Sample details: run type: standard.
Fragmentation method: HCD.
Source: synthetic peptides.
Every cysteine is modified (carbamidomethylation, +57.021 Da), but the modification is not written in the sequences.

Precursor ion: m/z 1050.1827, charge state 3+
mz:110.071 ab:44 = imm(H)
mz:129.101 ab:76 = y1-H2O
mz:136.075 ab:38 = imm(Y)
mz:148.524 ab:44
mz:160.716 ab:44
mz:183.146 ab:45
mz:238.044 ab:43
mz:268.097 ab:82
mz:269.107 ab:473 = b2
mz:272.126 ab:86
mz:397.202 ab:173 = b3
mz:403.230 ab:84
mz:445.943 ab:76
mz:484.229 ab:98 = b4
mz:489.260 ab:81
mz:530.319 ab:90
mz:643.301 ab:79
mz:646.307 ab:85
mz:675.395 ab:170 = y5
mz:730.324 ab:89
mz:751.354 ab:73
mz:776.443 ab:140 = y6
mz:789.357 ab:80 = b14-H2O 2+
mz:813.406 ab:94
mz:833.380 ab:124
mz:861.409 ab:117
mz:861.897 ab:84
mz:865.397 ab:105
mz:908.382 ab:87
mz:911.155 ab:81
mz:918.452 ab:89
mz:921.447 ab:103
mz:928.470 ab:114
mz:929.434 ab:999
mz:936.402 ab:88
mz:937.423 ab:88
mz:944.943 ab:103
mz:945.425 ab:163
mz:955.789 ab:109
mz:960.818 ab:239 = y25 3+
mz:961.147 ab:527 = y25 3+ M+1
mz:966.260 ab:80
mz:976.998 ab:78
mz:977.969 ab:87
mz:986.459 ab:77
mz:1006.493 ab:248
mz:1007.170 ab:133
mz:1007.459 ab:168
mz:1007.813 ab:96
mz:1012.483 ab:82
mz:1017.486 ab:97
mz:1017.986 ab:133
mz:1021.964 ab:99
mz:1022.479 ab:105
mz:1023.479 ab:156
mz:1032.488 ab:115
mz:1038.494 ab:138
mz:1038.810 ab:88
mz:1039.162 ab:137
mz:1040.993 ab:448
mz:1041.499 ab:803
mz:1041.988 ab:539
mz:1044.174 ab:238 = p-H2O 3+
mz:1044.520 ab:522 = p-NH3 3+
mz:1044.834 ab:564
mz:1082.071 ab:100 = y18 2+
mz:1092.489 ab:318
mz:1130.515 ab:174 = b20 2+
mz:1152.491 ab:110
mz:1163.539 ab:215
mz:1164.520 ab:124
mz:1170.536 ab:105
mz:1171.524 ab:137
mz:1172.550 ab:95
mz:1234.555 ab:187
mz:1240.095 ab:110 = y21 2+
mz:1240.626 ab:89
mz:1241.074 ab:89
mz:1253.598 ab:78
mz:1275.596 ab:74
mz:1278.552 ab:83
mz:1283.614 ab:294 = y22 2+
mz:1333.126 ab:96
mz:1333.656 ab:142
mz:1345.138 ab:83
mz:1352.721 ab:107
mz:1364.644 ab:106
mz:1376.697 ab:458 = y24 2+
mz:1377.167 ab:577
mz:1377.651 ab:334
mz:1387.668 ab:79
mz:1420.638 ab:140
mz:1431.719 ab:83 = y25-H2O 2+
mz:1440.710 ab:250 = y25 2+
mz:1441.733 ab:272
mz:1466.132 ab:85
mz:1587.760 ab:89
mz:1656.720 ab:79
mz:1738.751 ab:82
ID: MHKSVSSNDAYNFNLEEGVHLTPFRQK [good, 90%]
Mods: none
Monoisotopic mass: 3147.5196 Da
Mass error: +2.1 ppm
Observed mass: 3147.526 Da